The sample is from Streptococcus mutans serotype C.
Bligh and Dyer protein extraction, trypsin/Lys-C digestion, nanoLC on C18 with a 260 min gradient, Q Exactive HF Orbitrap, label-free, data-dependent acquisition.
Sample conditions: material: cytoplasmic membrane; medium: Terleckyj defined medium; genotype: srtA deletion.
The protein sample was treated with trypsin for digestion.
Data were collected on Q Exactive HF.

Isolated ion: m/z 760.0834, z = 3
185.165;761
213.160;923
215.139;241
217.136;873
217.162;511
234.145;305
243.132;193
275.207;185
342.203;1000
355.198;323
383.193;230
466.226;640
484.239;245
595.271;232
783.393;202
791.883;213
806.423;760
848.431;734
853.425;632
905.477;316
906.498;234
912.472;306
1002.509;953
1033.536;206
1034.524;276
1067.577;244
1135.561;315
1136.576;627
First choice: VIEIKIEGTEVTLHRPNDSK (90%)
Modifications: none
Elemental formula: C99H168N28O33
Calculated monoisotopic mass: 2277.2329 Da
Mass error: -2.0 ppm
Bond coverage: 8 of 19
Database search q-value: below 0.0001
Protein match: Large ribosomal subunit protein uL6 (rplF, Q8DS28)
Precursor neutral mass: 2277.228 Da
Peak identities:
m/z 185.165: a2
m/z 213.160: b2
m/z 215.139: internal TL
m/z 234.145: y2
m/z 243.132: internal IE
m/z 342.203: b3
m/z 783.393: y14-NH3++
m/z 791.883: y14++
m/z 848.431: y15++
m/z 853.425: y7
m/z 912.472: y16++
m/z 1033.536: y18++
m/z 1067.577: y9